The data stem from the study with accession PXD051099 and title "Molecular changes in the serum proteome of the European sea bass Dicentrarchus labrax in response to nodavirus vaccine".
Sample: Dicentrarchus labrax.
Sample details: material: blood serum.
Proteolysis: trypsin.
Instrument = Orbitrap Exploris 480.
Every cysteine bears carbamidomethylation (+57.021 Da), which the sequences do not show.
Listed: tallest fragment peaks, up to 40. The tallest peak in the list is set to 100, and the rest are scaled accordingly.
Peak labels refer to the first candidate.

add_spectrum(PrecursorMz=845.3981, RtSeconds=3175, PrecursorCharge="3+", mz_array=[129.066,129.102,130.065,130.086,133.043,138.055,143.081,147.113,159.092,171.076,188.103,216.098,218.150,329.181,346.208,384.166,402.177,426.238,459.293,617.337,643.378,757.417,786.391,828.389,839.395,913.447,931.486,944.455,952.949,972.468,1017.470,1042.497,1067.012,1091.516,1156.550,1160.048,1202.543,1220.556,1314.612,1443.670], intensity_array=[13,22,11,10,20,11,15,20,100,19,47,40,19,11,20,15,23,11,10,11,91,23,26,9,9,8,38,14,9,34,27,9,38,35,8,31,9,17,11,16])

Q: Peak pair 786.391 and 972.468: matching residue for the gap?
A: The distance between the peaks is 186.077, which fits the residue mass of tryptophan (W), 186.079.

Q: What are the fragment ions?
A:
m/z 147.113: y_1
m/z 218.150: y_2
m/z 346.208: y_3
m/z 459.293: y_4
m/z 643.378: y_6
m/z 757.417: y_7
m/z 931.486: y_9
m/z 1091.516: y_10
m/z 1220.556: y_11
m/z 952.949: y_17++
m/z 1017.470: y_18++
m/z 1067.012: y_19++
m/z 1160.048: y_20++
m/z 216.098: b_2
m/z 402.177: b_3
m/z 786.391: b_6
m/z 972.468: b_7
m/z 1156.550: b_9
m/z 1314.612: b_11
m/z 1443.670: b_12
m/z 129.102: y_1-H2O
m/z 130.086: y_1-NH3
m/z 329.181: y_3-NH3
m/z 1202.543: y_11-H2O
m/z 384.166: b_3-H2O
m/z 188.103: a_2
m/z 839.395: p-H2O+++
m/z 426.238: internal PSLQ
m/z 133.043: imm C(cam)
m/z 159.092: imm W

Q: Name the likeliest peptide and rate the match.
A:
1) NTWVERWPSSAECSSNPSLQAK (confidence 0.99)

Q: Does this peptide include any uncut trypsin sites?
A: 1; cleavage was missed after R6.